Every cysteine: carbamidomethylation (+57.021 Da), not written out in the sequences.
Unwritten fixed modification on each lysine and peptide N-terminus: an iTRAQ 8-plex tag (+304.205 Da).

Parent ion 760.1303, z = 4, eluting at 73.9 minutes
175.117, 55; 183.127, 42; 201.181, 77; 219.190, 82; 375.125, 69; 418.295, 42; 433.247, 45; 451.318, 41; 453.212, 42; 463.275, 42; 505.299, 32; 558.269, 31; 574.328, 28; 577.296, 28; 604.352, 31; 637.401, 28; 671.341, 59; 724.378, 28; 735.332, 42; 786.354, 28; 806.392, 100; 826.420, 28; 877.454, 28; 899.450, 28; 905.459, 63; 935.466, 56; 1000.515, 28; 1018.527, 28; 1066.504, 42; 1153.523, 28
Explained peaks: 175.117 = y1 | 505.299 = b2 | 604.352 = b3 | 671.341 = y6 | 786.354 = y7 | 877.454 = y16-18^2 | 899.450 = y8 | 935.466 = b6 | 1000.515 = y9 | 1066.504 = b7
Ranking:
1. EAVMEAMAEQIVTVCATLDENPGVR (probable)
Modified residues: only the fixed ones
Calculated mass: 3036.4873 Da
Precursor error: +1.6 ppm
Intensity explained: 30%
Bond coverage: 9 of 24
Residues whose order the peaks leave open: E1-A2, M4-A6, A8-A16, E20-V24

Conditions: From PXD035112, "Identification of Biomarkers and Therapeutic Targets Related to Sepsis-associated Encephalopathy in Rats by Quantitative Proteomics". Sample: Rattus norvegicus. The digesting enzyme was trypsin. Measured on TripleTOF 5600.